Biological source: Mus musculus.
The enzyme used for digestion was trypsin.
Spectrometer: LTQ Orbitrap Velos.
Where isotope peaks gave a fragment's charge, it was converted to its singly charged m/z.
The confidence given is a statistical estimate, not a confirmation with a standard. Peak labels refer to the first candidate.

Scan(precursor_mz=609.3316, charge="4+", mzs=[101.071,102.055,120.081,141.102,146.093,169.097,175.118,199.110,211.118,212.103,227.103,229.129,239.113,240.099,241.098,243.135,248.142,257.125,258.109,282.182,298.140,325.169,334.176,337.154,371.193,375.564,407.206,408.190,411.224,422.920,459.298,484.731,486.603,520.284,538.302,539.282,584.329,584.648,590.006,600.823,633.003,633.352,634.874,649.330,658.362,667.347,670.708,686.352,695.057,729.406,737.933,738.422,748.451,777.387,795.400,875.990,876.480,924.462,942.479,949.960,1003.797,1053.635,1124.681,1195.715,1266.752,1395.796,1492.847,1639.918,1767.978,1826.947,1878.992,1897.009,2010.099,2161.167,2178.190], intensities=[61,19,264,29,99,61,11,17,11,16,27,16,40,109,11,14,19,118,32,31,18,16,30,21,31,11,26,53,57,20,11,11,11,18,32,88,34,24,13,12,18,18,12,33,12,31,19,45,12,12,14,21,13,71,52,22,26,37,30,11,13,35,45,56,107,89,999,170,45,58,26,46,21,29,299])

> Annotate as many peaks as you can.
175.118 is y(1), 1053.635 is y(7), 1124.681 is y(8), 375.564 is y(8)(3+), 1195.715 is y(9), 1266.752 is y(10), 422.920 is y(10)(3+), 1395.796 is y(11), 1492.847 is y(12), 1639.918 is y(13), 1767.978 is y(14), 590.006 is y(14)(3+), 1897.009 is y(15), 633.003 is y(15)(3+), 2010.099 is y(16), 670.708 is y(16)(3+), 2178.190 is y(18), 257.125 is b(2), 538.302 is b(5), 667.347 is b(6), 795.400 is b(7), 942.479 is b(8), 737.933 is y(12)-H2O(2+), 738.422 is y(12)-NH3(2+), 875.990 is y(14)-NH3(2+), 1878.992 is y(15)-H2O, 2161.167 is y(18)-NH3, 239.113 is b(2)-H2O, 240.099 is b(2)-NH3, 337.154 is b(3)-NH3, 407.206 is b(4)-H2O, 408.190 is b(4)-NH3, 520.284 is b(5)-H2O, 649.330 is b(6)-H2O, 777.387 is b(7)-H2O, 924.462 is b(8)-H2O, 101.071 is a(1), 229.129 is a(2), 141.102 is int(PA-CO), 169.097 is int(PA), 199.110 is int(TP), 227.103 is int(PE), 243.135 is int(LE), 258.109 is int(EQ), 282.182 is int(PAL), 298.140 is int(PEA), 371.193 is int(LEQ), 411.224 is int(PALE), 539.282 is int(PALEQ), 686.352 is int(PALEQF), 102.055 is immonium E, 120.081 is immonium F

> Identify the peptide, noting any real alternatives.
QQPALEQFPEAAAHSTPVK[TMT6plex]R [99%]